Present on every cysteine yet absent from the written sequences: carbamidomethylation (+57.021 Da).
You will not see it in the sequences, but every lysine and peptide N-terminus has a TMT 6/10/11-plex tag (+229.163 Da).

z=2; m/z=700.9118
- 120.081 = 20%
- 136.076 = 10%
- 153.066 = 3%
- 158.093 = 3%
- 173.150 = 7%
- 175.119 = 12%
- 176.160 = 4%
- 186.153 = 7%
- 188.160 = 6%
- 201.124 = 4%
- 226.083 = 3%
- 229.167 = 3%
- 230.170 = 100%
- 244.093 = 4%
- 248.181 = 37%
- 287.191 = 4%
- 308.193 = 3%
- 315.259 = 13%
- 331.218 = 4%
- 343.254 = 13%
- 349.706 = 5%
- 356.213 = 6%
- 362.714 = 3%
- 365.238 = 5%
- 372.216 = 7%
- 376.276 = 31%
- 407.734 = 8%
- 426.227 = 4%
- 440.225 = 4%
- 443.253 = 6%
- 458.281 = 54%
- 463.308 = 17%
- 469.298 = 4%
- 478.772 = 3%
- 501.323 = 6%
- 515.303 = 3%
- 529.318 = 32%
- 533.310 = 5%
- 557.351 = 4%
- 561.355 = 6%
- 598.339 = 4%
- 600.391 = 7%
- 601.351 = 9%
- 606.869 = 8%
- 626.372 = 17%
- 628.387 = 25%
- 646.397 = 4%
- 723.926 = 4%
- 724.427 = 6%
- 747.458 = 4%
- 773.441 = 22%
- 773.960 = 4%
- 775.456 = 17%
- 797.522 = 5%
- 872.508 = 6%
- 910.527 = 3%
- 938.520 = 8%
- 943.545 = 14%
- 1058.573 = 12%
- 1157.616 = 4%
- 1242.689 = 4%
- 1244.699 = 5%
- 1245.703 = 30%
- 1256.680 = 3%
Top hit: IDAVFYSK
Estimated confidence: 99%
PTMs: only the fixed ones | Theoretical neutral mass: 1399.8117 Da | Mass error: -1.9 ppm | Explained intensity: 62% | Backbone bonds with an ion: 7 of 7 | Organism: Homo sapiens | Measured neutral mass: 1399.809 Da | Order taken from the database: none
Explained peaks: 120.081: imm. F | 136.076: imm. Y | 230.170: cleaved tag | 315.259: a1 | 343.254: b1 | 376.276: y1 | 458.281: b2 | 463.308: y2 | 501.323: a3 | 529.318: b3 | 600.391: a4 | 626.372: y3 | 628.387: b4 | 747.458: a5 | 773.441: y4 | 775.456: b5 | 872.508: y5 | 910.527: a6 | 938.520: b6 | 943.545: y6 | 1058.573: y7

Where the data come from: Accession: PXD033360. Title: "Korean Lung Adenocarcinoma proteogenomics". The biological source of the sample is Homo sapiens. Sample conditions: material: lung tissue; clinical group: never-smoker lung adenocarcinoma without EGFR or ALK alteration; extract: tryptic peptides, high-pH reversed-phase fraction, global proteome; fraction: 19. Digest: trypsin. Setup: Q Exactive, HCD.